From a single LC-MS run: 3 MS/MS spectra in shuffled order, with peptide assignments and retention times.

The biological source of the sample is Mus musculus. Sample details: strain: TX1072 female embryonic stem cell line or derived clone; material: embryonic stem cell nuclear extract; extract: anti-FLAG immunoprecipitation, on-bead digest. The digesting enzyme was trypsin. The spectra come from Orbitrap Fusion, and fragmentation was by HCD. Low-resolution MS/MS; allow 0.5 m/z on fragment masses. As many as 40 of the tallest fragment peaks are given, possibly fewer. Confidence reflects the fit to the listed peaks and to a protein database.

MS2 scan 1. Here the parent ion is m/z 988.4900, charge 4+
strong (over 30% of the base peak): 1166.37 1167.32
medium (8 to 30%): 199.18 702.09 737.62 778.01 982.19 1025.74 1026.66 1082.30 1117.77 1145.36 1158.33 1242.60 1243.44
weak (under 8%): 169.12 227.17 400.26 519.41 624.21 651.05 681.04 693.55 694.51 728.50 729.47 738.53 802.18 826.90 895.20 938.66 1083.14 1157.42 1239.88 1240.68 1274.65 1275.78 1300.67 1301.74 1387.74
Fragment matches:
ion	m/z
y3 +PRK	400.26
y12	1300.67
y12 2+	651.05
y13 +S	1387.74
y13 2+	694.51
y18 2+	938.66
y19 2+ +S	982.19
y20 2+ +S	1025.74
y22 2+ +AL	1117.77
y23 2+ +P	1166.37
y23 3+	778.01
y24 2+ +F	1239.88
y24 3+	826.90
y34 3+	1242.60
b2 +LL	227.17
b4 +YE	519.41
b10	1274.65
b11 2+ +Q	702.09
b12 2+ +A	737.62
a2	199.18
y21 2+ or b19 2+	1082.30
y12 13C	1301.74
Candidate: LLYEIQNRDEQAFPALSSSSVSQSPSQNSNACVPRK - confident
tR = 55.8 min

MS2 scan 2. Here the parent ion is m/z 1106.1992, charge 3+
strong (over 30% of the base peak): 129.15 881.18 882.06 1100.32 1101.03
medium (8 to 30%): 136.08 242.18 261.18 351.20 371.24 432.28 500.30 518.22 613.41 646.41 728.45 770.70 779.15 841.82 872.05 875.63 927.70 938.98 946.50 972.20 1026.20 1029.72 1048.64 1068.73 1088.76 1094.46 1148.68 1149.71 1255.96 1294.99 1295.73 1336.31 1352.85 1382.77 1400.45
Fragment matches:
ion	m/z
y2 +NK	261.18
y4 +QE	518.22
y5 +K	646.41
y14 2+	875.63
y21 2+	1294.99
y22 2+ +D	1352.85
y25 3+ +EEI	1026.20
b2 +LK	242.18
b3 +E	371.24
b4 +E	500.30
b5 +I	613.41
b6 +D	728.45
b9 +LLN	1068.73
b16 2+	972.20
b17 2+ +D	1029.72
b18 2+ +E	1094.46
b22 2+	1336.31
y1-H2O	129.15
b14 2+ or b7	841.82
b23 2+ or y23-H2O 2+	1400.45
precursor-H2O 3+	1100.32
Candidate: LKEEIDLLNRDLDDMEDENEQLKQENK - confident
tR = 58.0 min

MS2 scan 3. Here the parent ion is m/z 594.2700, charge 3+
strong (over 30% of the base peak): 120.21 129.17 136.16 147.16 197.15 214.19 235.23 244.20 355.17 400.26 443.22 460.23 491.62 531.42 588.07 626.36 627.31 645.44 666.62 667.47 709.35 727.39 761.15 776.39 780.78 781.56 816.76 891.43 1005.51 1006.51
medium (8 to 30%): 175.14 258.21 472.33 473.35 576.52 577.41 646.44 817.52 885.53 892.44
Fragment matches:
ion	m/z
y1 +K	147.16
y2 +P	244.20
y4 +SE	460.23
y5 +A	531.42
y6 +N	645.44
y7 +M	776.39
y8 +D	891.43
b2 +RG	214.19
b3 +W	400.26
b5 +PE	626.36
b6 +T	727.39
b8 +YD	1005.51
b2-NH3	197.15
b6-H2O	709.35
a1 or y1-H2O	129.17
Y immonium	136.16
b5 13C	627.31
y6 13C	646.44
y8 13C	892.44
b8 13C	1006.51
Candidate: RGWPETYDMNASEPK - confident
tR = 30.5 min